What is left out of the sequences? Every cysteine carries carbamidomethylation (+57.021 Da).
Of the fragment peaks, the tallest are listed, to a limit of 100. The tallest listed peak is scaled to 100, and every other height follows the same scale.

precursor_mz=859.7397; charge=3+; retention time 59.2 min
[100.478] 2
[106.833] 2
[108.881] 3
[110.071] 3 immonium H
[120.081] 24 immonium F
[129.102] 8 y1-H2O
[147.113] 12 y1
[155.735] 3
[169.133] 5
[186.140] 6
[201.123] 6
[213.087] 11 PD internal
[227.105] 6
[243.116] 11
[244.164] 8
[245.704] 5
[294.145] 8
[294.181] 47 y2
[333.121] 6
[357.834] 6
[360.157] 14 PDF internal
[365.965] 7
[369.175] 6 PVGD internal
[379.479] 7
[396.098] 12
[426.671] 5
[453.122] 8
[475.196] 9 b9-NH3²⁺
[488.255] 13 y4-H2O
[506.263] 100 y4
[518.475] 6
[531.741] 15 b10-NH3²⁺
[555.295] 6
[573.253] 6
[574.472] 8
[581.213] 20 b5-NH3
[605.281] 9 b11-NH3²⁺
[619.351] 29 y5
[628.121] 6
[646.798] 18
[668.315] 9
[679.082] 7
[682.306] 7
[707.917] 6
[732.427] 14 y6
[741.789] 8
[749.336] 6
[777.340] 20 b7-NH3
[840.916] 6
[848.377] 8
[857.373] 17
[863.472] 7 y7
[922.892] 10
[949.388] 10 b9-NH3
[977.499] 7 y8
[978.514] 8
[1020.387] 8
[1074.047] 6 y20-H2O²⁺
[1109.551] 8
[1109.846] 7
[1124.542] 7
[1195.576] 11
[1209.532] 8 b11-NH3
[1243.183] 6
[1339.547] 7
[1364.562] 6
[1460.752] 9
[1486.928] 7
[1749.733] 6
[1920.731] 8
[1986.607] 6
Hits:
- CDHGKPVGDLFTAAMNMILPDFK (fairly high)
Theoretical neutral mass: 2576.2226 Da
Precursor mass error: -9.8 ppm
Residues the ladder does not order: C1-M15, P20-D21

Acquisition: The fragmentation method was HCD. Sample: chemically synthesised peptides.